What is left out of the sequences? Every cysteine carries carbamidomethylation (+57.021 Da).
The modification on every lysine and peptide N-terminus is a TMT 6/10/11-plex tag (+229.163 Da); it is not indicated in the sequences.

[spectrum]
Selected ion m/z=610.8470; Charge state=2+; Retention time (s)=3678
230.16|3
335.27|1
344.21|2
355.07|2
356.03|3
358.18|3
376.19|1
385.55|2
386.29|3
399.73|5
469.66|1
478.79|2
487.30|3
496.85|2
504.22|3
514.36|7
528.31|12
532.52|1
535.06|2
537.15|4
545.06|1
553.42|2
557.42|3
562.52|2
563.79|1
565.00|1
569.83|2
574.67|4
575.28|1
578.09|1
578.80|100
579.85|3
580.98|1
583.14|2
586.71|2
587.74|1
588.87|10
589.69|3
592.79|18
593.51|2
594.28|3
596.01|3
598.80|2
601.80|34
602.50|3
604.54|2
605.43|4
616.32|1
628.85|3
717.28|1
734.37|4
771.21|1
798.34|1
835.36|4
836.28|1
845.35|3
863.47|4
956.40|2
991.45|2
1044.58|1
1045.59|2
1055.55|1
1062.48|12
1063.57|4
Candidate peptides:
1) QEETGAK [low]
Observed mass: 1219.679 Da
Fragment matches: y3 = 504.22, p-H2O^2 = 601.80, y4 = 605.43, y5 = 734.37, b6 = 845.35, y6 = 863.47

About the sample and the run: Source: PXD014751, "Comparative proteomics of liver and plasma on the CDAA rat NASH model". Taxon: Rattus norvegicus. Sample conditions: strain: Han Wistar (RjHan:WI); time: 12 weeks on diet; diet: CDAA and CSAA animals mixed in one TMT plex. Enzyme used for proteolysis: trypsin. Recorded with CID fragmentation (instrument: Orbitrap Fusion Lumos). Fragment masses are of low resolution, good to about 0.5 m/z.